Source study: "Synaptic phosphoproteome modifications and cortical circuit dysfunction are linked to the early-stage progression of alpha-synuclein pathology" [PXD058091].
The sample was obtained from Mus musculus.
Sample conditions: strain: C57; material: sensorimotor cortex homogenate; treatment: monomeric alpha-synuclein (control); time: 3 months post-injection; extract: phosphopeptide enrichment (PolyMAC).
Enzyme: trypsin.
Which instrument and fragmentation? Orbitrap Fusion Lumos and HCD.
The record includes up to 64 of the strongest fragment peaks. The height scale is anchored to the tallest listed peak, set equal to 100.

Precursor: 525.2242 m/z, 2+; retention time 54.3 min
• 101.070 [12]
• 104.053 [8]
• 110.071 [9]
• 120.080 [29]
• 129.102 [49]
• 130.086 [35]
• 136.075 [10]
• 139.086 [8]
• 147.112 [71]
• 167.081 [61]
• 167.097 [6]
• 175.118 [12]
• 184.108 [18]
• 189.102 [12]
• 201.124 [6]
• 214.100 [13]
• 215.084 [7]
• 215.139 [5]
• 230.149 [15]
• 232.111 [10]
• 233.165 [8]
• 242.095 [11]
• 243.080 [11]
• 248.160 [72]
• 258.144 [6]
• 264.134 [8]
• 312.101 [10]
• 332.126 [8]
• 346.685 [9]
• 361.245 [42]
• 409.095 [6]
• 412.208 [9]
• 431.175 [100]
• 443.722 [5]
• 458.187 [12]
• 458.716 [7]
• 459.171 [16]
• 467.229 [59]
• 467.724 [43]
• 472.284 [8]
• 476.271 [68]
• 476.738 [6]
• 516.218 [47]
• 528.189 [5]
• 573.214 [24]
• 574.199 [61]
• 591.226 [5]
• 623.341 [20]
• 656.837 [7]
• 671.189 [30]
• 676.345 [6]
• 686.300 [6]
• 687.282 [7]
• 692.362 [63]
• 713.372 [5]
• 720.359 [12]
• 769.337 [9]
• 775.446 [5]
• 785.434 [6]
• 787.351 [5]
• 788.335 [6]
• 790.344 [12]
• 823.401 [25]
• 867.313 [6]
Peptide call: QMS[+79.9663]FDLTK, secure
PTMs: phosphorylation on S3 | Mass error: +3.6 ppm | Matched intensity: 51% | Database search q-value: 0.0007 | Residues the ladder does not order: Q1-M2
Peak assignments:
• 101.070 [12] "a_1"
• 104.053 [8] "immonium M"
• 110.071 [9] "n/a"
• 120.080 [29] "immonium F"
• 129.102 [49] "y_1-H2O"
• 130.086 [35] "y_1-NH3"
• 136.075 [10] "n/a"
• 139.086 [8] "n/a"
• 147.112 [71] "y_1"
• 167.081 [61] "n/a"
• 167.097 [6] "n/a"
• 175.118 [12] "n/a"
• 184.108 [18] "n/a"
• 189.102 [12] "n/a"
• 201.124 [6] "n/a"
• 214.100 [13] "n/a"
• 215.084 [7] "n/a"
• 215.139 [5] "internal LT"
• 230.149 [15] "y_2-H2O"
• 232.111 [10] "a_2"
• 233.165 [8] "n/a"
• 242.095 [11] "b_2-H2O"
• 243.080 [11] "b_2-NH3"
• 248.160 [72] "y_2"
• 258.144 [6] "n/a"
• 264.134 [8] "n/a"
• 312.101 [10] "n/a"
• 332.126 [8] "n/a"
• 346.685 [9] "y_6-H3PO4++"
• 361.245 [42] "y_3"
• 409.095 [6] "b_3-H2O"
• 412.208 [9] "y_7-H3PO4++"
• 431.175 [100] "n/a"
• 443.722 [5] "n/a"
• 458.187 [12] "n/a"
• 458.716 [7] "n/a"
• 459.171 [16] "n/a"
• 467.229 [59] "n/a"
• 467.724 [43] "n/a"
• 472.284 [8] "n/a"
• 476.271 [68] "y_4"
• 476.738 [6] "n/a"
• 516.218 [47] "p-H2O++"
• 528.189 [5] "n/a"
• 573.214 [24] "n/a"
• 574.199 [61] "n/a"
• 591.226 [5] "b_5-H3PO4"
• 623.341 [20] "y_5"
• 656.837 [7] "n/a"
• 671.189 [30] "b_5-H2O"
• 676.345 [6] "n/a"
• 686.300 [6] "n/a"
• 687.282 [7] "n/a"
• 692.362 [63] "y_6-H3PO4"
• 713.372 [5] "n/a"
• 720.359 [12] "n/a"
• 769.337 [9] "n/a"
• 775.446 [5] "n/a"
• 785.434 [6] "n/a"
• 787.351 [5] "n/a"
• 788.335 [6] "n/a"
• 790.344 [12] "y_6"
• 823.401 [25] "y_7-H3PO4"
• 867.313 [6] "n/a"